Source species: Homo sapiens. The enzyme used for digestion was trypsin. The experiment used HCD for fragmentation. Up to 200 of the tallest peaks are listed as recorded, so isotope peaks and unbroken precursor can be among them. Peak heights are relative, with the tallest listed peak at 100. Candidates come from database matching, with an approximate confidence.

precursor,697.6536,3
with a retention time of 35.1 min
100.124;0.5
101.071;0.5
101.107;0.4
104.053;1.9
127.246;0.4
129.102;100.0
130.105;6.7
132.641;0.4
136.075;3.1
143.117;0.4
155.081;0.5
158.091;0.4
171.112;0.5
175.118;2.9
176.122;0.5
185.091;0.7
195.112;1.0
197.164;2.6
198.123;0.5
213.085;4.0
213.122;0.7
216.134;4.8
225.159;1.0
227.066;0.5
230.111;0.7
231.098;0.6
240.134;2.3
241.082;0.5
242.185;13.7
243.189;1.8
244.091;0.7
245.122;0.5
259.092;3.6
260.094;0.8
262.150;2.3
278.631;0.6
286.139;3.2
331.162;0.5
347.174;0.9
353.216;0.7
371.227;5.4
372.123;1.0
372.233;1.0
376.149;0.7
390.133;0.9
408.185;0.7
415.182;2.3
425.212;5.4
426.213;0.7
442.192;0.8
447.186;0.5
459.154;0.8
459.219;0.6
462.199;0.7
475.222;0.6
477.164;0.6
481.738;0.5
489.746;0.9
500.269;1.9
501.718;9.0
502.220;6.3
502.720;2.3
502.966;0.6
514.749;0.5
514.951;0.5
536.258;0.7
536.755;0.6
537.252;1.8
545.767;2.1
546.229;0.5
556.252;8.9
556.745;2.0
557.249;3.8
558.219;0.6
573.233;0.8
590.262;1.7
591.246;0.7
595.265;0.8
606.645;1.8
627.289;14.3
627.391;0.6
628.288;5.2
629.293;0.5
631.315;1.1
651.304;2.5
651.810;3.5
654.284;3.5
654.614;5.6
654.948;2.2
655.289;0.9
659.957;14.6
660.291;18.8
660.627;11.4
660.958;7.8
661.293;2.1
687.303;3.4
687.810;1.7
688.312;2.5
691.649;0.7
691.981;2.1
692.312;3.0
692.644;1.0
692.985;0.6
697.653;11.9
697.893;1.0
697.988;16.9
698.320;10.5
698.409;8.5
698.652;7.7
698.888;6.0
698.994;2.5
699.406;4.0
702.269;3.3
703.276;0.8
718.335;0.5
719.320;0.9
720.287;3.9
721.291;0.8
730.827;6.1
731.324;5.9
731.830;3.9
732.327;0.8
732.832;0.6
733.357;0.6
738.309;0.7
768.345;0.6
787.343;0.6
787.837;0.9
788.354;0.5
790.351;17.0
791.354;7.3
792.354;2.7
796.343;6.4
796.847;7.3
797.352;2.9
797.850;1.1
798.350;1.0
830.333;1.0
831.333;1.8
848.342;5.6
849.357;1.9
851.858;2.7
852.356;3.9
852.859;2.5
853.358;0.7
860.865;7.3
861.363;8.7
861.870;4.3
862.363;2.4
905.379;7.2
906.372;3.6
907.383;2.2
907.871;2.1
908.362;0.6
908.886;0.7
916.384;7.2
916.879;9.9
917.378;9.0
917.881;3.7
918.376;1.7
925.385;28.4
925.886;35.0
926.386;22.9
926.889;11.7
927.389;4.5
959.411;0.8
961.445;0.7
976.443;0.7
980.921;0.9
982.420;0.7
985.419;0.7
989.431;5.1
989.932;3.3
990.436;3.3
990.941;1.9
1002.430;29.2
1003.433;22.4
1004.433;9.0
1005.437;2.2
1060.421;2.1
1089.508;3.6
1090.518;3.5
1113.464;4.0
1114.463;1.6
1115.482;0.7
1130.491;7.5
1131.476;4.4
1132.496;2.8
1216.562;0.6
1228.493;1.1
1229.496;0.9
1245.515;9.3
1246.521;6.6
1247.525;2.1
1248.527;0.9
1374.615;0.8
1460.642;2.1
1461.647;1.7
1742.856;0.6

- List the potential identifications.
  IKEEMSKDQPDYAMYSR
Conf.: 99%

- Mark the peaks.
  925.886 y15^2 iso1 | 1002.430 y8 | 925.385 y15^2 | 926.386 y15^2 iso2 | 1003.433 y8 iso1 | 660.291 y16^3 iso1 | 790.351 y6 | 697.988 precursor^3 iso1 | 659.957 y16^3 | 627.289 y5 | 242.185 b2 | 697.653 precursor^3 | 926.889 y15^2 iso3 | 660.627 y16^3 iso2 | 698.320 precursor^3 iso2 | 916.879 y15-17^2 | 1245.515 y10 | 917.378 y15-17^2 iso1 | 1004.433 y8 iso2 | 501.718 y8^2 | 556.252 y4 | 861.363 y14^2 iso1 | 660.958 y16^3 iso3 | 698.652 precursor^3 iso3 | 1130.491 y9 | 860.865 y14^2 | 791.354 y6 iso1 | 796.847 y13^2 iso1 | 905.379 y7 | 916.384 y15-18^2 | 1246.521 y10 iso1 | 796.343 y13^2 | 502.220 y8^2 iso1 | 730.827 y12^2 | 731.324 y12^2 iso1 | 425.212 y3 | 371.227 b3 | 628.288 y5 iso1 | 989.431 y16^2 | 216.134 internal SK | 861.870 y14^2 iso2 | 1113.464 y9-17 | 213.085 internal PD | 731.830 y12^2 iso2 | 852.356 y14-17^2 | 917.881 y15-17^2 iso2 | 259.092 internal EE | 651.810 b11^2 iso1 | 687.303 y11^2 | 990.436 y16^2 iso2 | 989.932 y16^2 iso1 | 136.075 imm(Y) | 692.312 precursor-17^3 iso1 | 797.352 y13^2 iso2 | 175.118 y1 | 792.354 y6 iso2 | 851.858 y14-18^2 | 852.859 y14-17^2 iso1 | 688.312 y11^2 iso2 | 651.304 b11^2 | 262.150 y2 | 502.720 y8^2 iso2 | 1005.437 y8 iso3 | 1247.525 y10 iso2 | 1460.642 y12 | 691.981 precursor-17^3 | 556.745 y9-18^2 | 104.053 imm(M) | 500.269 b4 | 990.941 y16^2 iso3 | 243.189 b2 iso1 | 1461.647 y12 iso1 | 918.376 y15-17^2 iso3 | 687.810 y11^2 iso1 | 1114.463 y9-17 iso1 | 1228.493 y10-17 | 797.850 y13^2 iso3 | 631.315 b5 | 692.644 precursor-17^3 iso2 | 372.123 internal EEM-18 | 372.233 b3 iso1 | 225.159 b2-17 | 787.837 y13-17^2 | 347.174 internal MSK | 980.921 y16-17^2 | 390.133 internal EEM | 1229.496 y10-17 iso1 | 1248.527 y10 iso3 | 260.094 internal EE iso1 | 732.327 y12^2 iso3 | 691.649 precursor-18^3 | 244.091 internal DQ | 408.185 y3-17 | 185.091 internal PD-28 | 353.216 b3-18 | 376.149 internal PDY | 426.213 y3 iso1 | 462.199 internal MSKD | 853.358 y14-17^2 iso2 | 536.258 b9-18^2 | 692.985 precursor-17^3 iso3 | 768.345 b13^2 | 231.098 internal EE-28 | 477.164 internal EEMS | 787.343 y13-18^2 | 459.219 internal SKDQ | 278.631 y4^2 | 101.071 imm(Q) | 718.335 b6 | 629.293 y5 iso2 | 331.162 internal SKD | 241.082 internal EE-18 | 198.123 internal SK-18 | 245.122 y2-17 | 447.186 internal PDYA | 176.122 y1 iso1 | 158.091 y1-17 | 101.107 imm(K)